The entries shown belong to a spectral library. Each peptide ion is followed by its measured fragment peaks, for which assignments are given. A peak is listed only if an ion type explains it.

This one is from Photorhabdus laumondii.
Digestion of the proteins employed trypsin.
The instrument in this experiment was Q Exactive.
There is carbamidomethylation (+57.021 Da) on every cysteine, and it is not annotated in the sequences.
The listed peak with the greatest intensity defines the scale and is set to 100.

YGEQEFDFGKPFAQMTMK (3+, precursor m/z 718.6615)
953.459 / 100 [y8]
221.092 / 36 [b2]
186.124 / 27 [GK internal]
995.958 / 25 [y17^2]
258.108 / 18 [EQ internal]
477.233 / 18 [y8^2]
774.373 / 18 [y13^2]
839.396 / 17 [y14^2 13C]
1138.576 / 16 [y10]
709.339 / 16 [y6]
894.413 / 15 [y15-NH3^2]
193.097 / 15 [a2]
838.894 / 15 [y14^2]
350.135 / 14 [b3]
240.098 / 13 [EQ-H2O internal]
643.323 / 13 [y11^2]
187.072 / 12 [GE internal]
217.136 / 12 [PF-CO internal]
315.130 / 11 [GEQ internal]
856.406 / 11 [y7]
1285.641 / 11 [y11]
902.926 / 10 [y15^2]
379.202 / 10 [y3]
278.153 / 10 [y2]
700.837 / 10 [y12^2]
245.131 / 10 [PF internal]
510.242 / 9 [y4]
263.102 / 8 [FD internal]
638.299 / 7 [y5]
1400.664 / 7 [y12]
333.193 / 7 [FGK internal]
987.451 / 6 [y17-NH3^2]
967.448 / 6 [y16^2]
Match probability: 99%

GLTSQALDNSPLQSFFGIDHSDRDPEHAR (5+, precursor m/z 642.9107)
943.433 / 100 [y16^2]
609.310 / 87 [y5]
752.848 / 83 [y13^2]
826.382 / 82 [y14^2]
610.285 / 70 [y10^2]
742.023 / 61 [y19^3]
1007.463 / 61 [y17^2]
899.917 / 44 [y15^2]
667.795 / 33 [y11^2]
998.953 / 31 [y17-NH3^2]
629.291 / 29 [y16^3]
551.258 / 28 [y14^3]
339.203 / 26 [PLQ internal]
1112.531 / 23 [y19^2]
1064.006 / 20 [y18^2]
272.160 / 18 [b3]
502.232 / 15 [y13^3]
987.468 / 15 [b10]
724.338 / 15 [y6]
540.279 / 14 [b6-H2O]
671.977 / 14 [y17^3]
771.367 / 14 [y20^3 13C]
600.281 / 13 [y15^3]
230.077 / 12 [DN internal]
558.289 / 12 [b6]
287.135 / 12 [SQA internal]
969.462 / 11 [b10-H2O]
709.676 / 11 [y18^3]
383.216 / 11 [y3]
440.723 / 11 [y7^2]
934.427 / 11 [y16-H2O^2]
388.183 / 10 [TSQA internal]
341.182 / 10 [b4-H2O]
242.150 / 10 [LQ internal]
541.751 / 10 [y9^2]
998.460 / 10 [y17-H2O^2]
653.365 / 9 [b7-H2O]
771.035 / 9 [y20^3]
426.237 / 9 [SPLQ internal]
880.437 / 8 [y7]
671.378 / 8 [b7]
235.108 / 8 [SF internal]
768.390 / 8 [b8-H2O]
Match probability: 99%

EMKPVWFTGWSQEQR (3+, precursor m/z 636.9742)
647.311 / 100 [y5]
159.092 / 84 [imm. W]
890.412 / 67 [y7]
991.459 / 41 [y8]
833.390 / 36 [y6]
560.279 / 27 [y4]
303.178 / 23 [y2]
175.119 / 22 [y1]
753.376 / 20 [b6-H2O]
771.388 / 17 [b6]
432.221 / 17 [y3]
567.293 / 16 [b5-H2O]
197.128 / 12 [PV internal]
383.208 / 11 [PVW internal]
244.109 / 11 [GW internal]
169.133 / 10 [PV-CO internal]
918.460 / 9 [b7]
417.196 / 8 [y6^2]
530.273 / 8 [PVWF internal]
630.279 / 8 [y5-NH3]
1138.528 / 8 [y9]
900.444 / 8 [b7-H2O]
585.311 / 7 [b5]
216.115 / 7 [GW-CO internal]
1076.523 / 7 [b9]
408.686 / 6 [y6-NH3^2]
543.252 / 6 [y4-NH3]
233.096 / 6 [a2]
1058.513 / 5 [b9-H2O]
511.305 / 5 [KPVW internal]
Match probability: 99%

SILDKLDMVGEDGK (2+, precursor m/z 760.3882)
173.129 / 100 [a2]
201.124 / 77 [b2]
963.445 / 57 [y9]
204.134 / 49 [y2]
850.362 / 48 [y8]
660.329 / 48 [y12^2]
129.103 / 47 [y1-H2O]
505.225 / 41 [y5]
1206.569 / 39 [y11]
1319.654 / 30 [y12]
319.161 / 28 [y3]
604.292 / 26 [y6]
735.335 / 25 [y7]
1091.541 / 22 [y10]
546.274 / 19 [y10^2]
603.788 / 18 [y11^2]
244.129 / 18 [DK internal]
670.415 / 15 [b6]
429.234 / 13 [b4]
785.442 / 12 [b7]
357.213 / 11 [LDK internal]
314.208 / 11 [b3]
751.382 / 10 [precursor-H2O^2]
147.113 / 9 [y1]
1015.550 / 8 [b9]
470.298 / 8 [ILDK internal]
916.485 / 7 [b8]
1316.645 / 7 [b12]
652.404 / 7 [b6-H2O]
186.124 / 6 [y2-H2O]
130.087 / 6 [y1-NH3]
557.330 / 6 [b5]
651.323 / 5 [y12-H2O^2]
1188.564 / 5 [y11-H2O]
716.871 / 4 [y13^2]
448.203 / 4 [y4]
1301.649 / 4 [y12-H2O]
229.118 / 4 [LD internal]
945.434 / 4 [y9-H2O]
301.150 / 3 [y3-H2O]
487.216 / 3 [y5-H2O]
1302.636 / 3 [y12-NH3]
430.192 / 3 [y4-H2O]
832.352 / 3 [y8-H2O]
472.243 / 3 [DKLD internal]
1201.607 / 3 [b11]
1073.537 / 3 [y10-H2O]
586.284 / 2 [y6-H2O]
1072.568 / 2 [b10]
Match probability: 99%

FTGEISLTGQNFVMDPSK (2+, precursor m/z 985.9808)
1423.691 / 100 [y13]
1223.574 / 95 [y11]
331.198 / 91 [y3]
1122.526 / 73 [y10]
435.188 / 67 [b4]
577.265 / 38 [y5]
249.124 / 37 [b2]
1336.658 / 35 [y12]
446.225 / 33 [y4]
288.120 / 28 [TGE internal]
221.129 / 24 [a2]
407.192 / 24 [a4]
1536.776 / 23 [y14]
676.335 / 21 [y6]
937.446 / 21 [y8]
520.277 / 19 [a5]
617.293 / 19 [b6-H2O]
300.156 / 17 [GEI internal]
401.205 / 16 [TGEI internal]
548.271 / 16 [b5]
187.071 / 14 [GE internal]
823.403 / 14 [y7]
417.177 / 14 [b4-H2O]
635.305 / 10 [b6]
730.371 / 10 [b7-H2O]
234.145 / 10 [y2]
530.262 / 10 [b5-H2O]
306.145 / 9 [b3]
1065.505 / 9 [y9]
1722.841 / 8 [y16]
147.113 / 8 [y1]
231.114 / 8 [b2-H2O]
1406.672 / 8 [y13-NH3]
1405.681 / 7 [y13-H2O]
159.077 / 7 [TG internal]
831.422 / 6 [b8-H2O]
313.187 / 6 [y3-H2O]
1048.482 / 6 [y9-NH3]
201.124 / 5 [IS internal]
387.186 / 5 [GEIS internal]
243.133 / 5 [EI internal]
Match probability: 99%

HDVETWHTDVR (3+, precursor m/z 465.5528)
110.072 / 100 [imm. H]
274.187 / 70 [y2]
159.092 / 24 [imm. W]
253.093 / 20 [b2]
627.321 / 20 [y5]
490.263 / 20 [y4]
314.164 / 11 [y5^2]
459.550 / 11 [precursor-H2O^3]
175.119 / 9 [y1]
564.242 / 9 [b5-H2O]
187.108 / 8 [DV-CO internal]
561.236 / 8 [b9^2]
481.204 / 8 [b4]
582.254 / 7 [b5]
305.159 / 7 [y5-H2O^2]
352.162 / 6 [b3]
389.215 / 5 [y3]
215.103 / 5 [DV internal]
453.203 / 5 [b7^2]
354.141 / 5 [HTD internal]
552.232 / 5 [b9-H2O^2]
768.332 / 4 [b6]
813.400 / 4 [y6]
629.297 / 4 [y10^2]
914.448 / 4 [y7]
740.335 / 4 [a6]
750.316 / 4 [b6-H2O]
334.151 / 3 [b3-H2O]
609.310 / 3 [y5-H2O]
1043.492 / 3 [y8]
571.782 / 3 [y9^2]
344.145 / 3 [DVE internal]
257.160 / 3 [y2-NH3]
457.728 / 2 [y7^2]
513.244 / 2 [y8-H2O^2]
336.130 / 2 [HTD-H2O internal]
158.093 / 2 [y1-NH3]
407.205 / 2 [y6^2]
620.287 / 2 [y10-H2O^2]
102.056 / 2 [imm. E]
583.248 / 2 [b5 13C]
229.119 / 2 [VE internal]
445.194 / 1 [DVET internal]
610.304 / 1 [y5-H2O 13C]
201.124 / 1 [VE-CO internal]
Match probability: 99%